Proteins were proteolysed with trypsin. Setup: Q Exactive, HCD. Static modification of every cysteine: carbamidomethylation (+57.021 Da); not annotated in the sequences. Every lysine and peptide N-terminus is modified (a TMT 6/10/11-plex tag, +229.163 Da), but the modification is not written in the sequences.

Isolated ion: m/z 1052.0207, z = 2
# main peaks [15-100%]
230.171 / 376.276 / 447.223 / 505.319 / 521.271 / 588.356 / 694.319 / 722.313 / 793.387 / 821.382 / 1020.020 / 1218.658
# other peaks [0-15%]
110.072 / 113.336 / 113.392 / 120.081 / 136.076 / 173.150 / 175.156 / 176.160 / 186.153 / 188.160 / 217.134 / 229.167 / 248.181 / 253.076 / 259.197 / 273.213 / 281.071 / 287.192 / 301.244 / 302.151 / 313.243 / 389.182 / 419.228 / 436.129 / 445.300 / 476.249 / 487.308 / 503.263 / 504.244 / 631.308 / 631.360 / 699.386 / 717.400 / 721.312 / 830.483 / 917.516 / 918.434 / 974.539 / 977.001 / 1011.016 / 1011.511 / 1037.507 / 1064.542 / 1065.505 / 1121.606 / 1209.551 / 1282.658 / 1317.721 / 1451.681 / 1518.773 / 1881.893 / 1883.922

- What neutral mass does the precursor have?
  It comes to 2102.027 Da, via (m/z − 1.00728) × 2.

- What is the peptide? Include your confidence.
  1. GCGW[Dioxidation]VPFGSLEM[Oxidation]EK: 0.90

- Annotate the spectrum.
  120.081 is imm F; 230.171 is tag ion; 259.197 is a_1; 287.192 is b_1; 302.151 is PFG internal; 376.276 is y_1; 389.182 is PFGS internal; 419.228 is a_2; 436.129 is CGW[Dioxidation] internal; 447.223 is b_2; 476.249 is a_3; 487.308 is y_2-H2O; 504.244 is b_3; 505.319 is y_2; 588.356 is y_3-CH4SO; 631.308 is PFGSLE internal; 694.319 is a_4; 717.400 is y_4-CH4SO; 722.313 is b_4; 793.387 is a_5; 821.382 is b_5; 830.483 is y_5-CH4SO; 917.516 is y_6-CH4SO; 918.434 is b_6; 974.539 is y_7-CH4SO; 1020.020 is prec-CH4SO++; 1037.507 is a_7; 1065.505 is b_7; 1121.606 is y_8-CH4SO; 1209.551 is b_9; 1218.658 is y_9-CH4SO; 1282.658 is y_9; 1317.721 is y_10-CH4SO; 1451.681 is b_11

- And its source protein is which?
  Nebulin (Neb, A0A571BF58), residues 953 to 966.

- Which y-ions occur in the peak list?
  y1, y2 and y9.

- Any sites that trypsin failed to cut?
  None were missed.